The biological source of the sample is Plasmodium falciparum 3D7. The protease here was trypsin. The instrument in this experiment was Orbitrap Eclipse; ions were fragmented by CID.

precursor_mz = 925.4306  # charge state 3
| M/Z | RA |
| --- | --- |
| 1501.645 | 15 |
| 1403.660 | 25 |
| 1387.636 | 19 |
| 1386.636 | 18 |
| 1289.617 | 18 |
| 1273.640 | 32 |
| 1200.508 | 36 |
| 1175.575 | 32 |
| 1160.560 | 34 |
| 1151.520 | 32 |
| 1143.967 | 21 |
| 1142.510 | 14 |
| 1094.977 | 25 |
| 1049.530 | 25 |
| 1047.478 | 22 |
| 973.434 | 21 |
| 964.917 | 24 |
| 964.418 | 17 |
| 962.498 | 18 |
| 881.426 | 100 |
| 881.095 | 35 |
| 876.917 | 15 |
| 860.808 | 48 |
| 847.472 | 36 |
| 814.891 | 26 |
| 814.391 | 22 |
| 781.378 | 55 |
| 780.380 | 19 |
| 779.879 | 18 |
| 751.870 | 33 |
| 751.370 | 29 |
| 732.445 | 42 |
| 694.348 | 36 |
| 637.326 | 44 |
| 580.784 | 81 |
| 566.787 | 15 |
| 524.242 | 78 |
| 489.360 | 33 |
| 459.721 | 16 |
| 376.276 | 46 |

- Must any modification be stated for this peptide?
  Yes. To report: a TMT 6/10/11-plex tag on the N-terminus, carbamidomethylation on C2, phosphorylation on S12 and a TMT 6/10/11-plex tag on K19.

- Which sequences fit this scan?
  [TMT6plex]-LC[Carbamidomethyl]YDHEIINNGS[Phospho]SDDNEIK[TMT6plex] 98%

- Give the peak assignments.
  376.276 y1, 459.721 b5++, 489.360 y2, 524.242 b6++, 580.784 b7++, 637.326 b8++, 694.348 b9++, 732.445 y4, 751.370 b10++, 751.870 b10++ iso1, 779.879 b11++, 780.380 b11++ iso1, 781.378 b4, 814.391 b12-H3PO4++, 814.891 b12-H3PO4++ iso1, 847.472 y5, 962.498 y6, 964.418 b14++, 964.917 b14++ iso1, 1047.478 b6, 1049.530 y7, 1160.560 b7, 1175.575 y9-H3PO4, 1273.640 b8, 1289.617 y10-H3PO4, 1387.636 p++, 1403.660 y11-H3PO4, 1501.645 y11

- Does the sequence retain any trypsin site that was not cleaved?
  No site was missed.

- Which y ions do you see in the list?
  y1, y2, y4, y5, y6, y7 and y11.

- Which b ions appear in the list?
  b4, b5, b6, b7, b8, b9, b10, b11 and b14.